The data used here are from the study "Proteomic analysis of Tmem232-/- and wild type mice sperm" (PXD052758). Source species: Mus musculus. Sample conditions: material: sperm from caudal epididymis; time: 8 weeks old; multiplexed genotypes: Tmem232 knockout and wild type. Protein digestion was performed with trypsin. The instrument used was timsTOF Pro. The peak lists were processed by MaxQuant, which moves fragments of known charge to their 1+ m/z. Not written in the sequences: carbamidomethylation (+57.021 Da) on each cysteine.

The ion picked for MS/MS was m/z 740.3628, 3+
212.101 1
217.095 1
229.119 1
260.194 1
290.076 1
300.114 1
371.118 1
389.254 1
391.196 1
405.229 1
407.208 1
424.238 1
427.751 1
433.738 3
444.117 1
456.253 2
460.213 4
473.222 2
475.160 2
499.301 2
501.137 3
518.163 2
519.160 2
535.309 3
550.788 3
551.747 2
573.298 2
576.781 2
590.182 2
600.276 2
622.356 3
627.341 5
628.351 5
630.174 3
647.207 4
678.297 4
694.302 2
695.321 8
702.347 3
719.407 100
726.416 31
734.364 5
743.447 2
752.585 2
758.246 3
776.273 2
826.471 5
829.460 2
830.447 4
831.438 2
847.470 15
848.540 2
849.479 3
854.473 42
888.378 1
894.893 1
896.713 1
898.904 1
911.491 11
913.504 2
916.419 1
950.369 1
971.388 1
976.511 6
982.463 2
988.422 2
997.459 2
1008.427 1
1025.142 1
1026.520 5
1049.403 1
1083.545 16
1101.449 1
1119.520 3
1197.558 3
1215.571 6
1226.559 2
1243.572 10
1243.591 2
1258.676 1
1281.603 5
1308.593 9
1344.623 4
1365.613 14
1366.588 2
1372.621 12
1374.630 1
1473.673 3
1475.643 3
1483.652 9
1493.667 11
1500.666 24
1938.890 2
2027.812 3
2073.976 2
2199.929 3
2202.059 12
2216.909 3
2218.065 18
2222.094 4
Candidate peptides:
- LLRDEVQGN(+0.98)GCEQPSFQIK, probability 0.99
Mods: deamidation on N9 | Chemical formula: C94H151N27O33S | Explained intensity: 66% | Cleavages seen: 12 of 18 | Protein: Heat shock protein beta-9 (Hspb9, Q9DAM3) | Taxon: Mus musculus | Stretches of unproven order: L1-E5, S15-F16, I18-K19
Explained peaks:
- y_6, 719.407
- b_7, 854.473
- b_6, 726.416
- b_13, 1500.666
- b_10, 1083.545
- y_7, 847.470
- y_12, 1365.613
- b_12, 1372.621
- y_13, 1493.667
- b_8, 911.491
- b_11, 1243.572
- b_13-NH3, 1483.652
- y_11, 1308.593
- y_8, 976.511
- b_5, 627.341
- b_9, 1026.520
- precursor-H2O+++, 734.364
- a_12, 1344.623
- b_12-NH3++, 678.297
- y_7-NH3, 830.447
- y_13-H2O, 1475.643
- y_9-NH3, 1119.520
- y_5, 622.356
- b_8++, 456.253
- b_11-NH3, 1226.559
- y_7-H2O, 829.460
- internal GCEQ, 475.160
- y_7++, 424.238
- internal EV, 229.119
- y_2, 260.194
- b_16++, 916.419